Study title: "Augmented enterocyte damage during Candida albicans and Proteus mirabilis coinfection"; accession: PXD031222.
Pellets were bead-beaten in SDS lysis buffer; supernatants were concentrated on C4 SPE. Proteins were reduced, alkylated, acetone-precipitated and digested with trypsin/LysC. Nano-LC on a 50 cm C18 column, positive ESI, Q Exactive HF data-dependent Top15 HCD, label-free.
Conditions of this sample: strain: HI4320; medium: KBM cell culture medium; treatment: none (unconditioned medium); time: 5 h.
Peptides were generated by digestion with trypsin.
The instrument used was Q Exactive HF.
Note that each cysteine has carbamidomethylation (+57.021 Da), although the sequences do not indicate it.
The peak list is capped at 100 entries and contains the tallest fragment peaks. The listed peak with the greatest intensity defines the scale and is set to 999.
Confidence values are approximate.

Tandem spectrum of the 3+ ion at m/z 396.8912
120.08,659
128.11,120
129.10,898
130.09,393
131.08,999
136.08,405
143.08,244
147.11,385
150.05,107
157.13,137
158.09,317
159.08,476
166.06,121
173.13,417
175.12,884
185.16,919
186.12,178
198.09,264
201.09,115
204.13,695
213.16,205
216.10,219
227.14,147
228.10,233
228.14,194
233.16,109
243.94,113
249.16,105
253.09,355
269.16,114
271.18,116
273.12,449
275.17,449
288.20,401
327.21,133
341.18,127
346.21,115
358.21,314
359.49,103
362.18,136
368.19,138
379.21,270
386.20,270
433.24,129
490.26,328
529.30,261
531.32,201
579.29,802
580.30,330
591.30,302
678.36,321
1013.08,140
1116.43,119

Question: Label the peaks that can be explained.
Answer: {"129.10": "y1-H2O", "130.09": "y1-NH3", "131.08": "a2", "147.11": "y1", "159.08": "b2", "186.12": "y2-H2O", "198.09": "b3-H2O", "204.13": "y2", "216.10": "b3", "228.14": "int GGI", "273.12": "b4", "275.17": "y3", "327.21": "int GGIV", "346.21": "y4", "358.21": "a5", "368.19": "b5-H2O", "386.20": "b5", "433.24": "y5", "490.26": "y6"}

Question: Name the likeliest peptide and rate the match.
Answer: SAGGIVLTGSAAGK
Chance of being right: 0.99

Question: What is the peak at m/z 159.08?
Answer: At m/z 159.08 the ion is b2, which denotes the first 2 residues (SA), charge 1+.

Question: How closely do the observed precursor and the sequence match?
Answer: Expected m/z 396.8909; deviation +0.6 ppm.